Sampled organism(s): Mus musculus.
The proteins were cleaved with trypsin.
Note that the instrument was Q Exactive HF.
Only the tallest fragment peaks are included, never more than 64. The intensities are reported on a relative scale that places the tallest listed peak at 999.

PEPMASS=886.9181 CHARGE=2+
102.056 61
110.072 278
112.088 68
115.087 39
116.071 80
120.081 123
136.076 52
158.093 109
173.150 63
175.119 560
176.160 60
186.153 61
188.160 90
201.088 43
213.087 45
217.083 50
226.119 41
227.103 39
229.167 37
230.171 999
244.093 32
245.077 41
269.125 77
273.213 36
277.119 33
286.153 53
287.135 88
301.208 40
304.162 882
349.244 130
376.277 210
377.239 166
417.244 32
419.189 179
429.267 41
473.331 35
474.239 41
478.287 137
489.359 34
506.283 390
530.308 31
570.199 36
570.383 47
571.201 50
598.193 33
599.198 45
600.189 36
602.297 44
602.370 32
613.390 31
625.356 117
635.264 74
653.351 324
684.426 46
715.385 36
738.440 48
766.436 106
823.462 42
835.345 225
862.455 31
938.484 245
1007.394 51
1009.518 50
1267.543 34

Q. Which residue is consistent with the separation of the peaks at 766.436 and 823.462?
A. The two peaks differ by 57.026; this matches glycine (G), residue mass 57.021.

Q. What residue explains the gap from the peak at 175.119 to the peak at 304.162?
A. The gap comes to 129.043. The residue that fits is glutamate (E), residue mass 129.043.

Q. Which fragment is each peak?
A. 102.056 -> Imm-E; 112.088 -> Imm-R-NH3; 120.081 -> Imm-F; 158.093 -> y1-NH3; 175.119 -> y1; 201.088 -> int AE; 217.083 -> int TD; 230.171 -> cleaved tag; 244.093 -> int GDA; 245.077 -> int DE; 277.119 -> int EF; 286.153 -> y2-H2O; 287.135 -> y2-NH3; 304.162 -> y2; 349.244 -> a1; 377.239 -> b1; 419.189 -> y3; 478.287 -> a2; 506.283 -> b2; 625.356 -> a3; 635.264 -> y5; 653.351 -> b3; 738.440 -> a4; 766.436 -> b4; 823.462 -> b5; 835.345 -> y7; 938.484 -> b6; 1007.394 -> y9; 1009.518 -> b7; 1267.543 -> y11

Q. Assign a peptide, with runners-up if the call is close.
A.
  (tmt)-FEFIGDAETDDER (confidence 99%)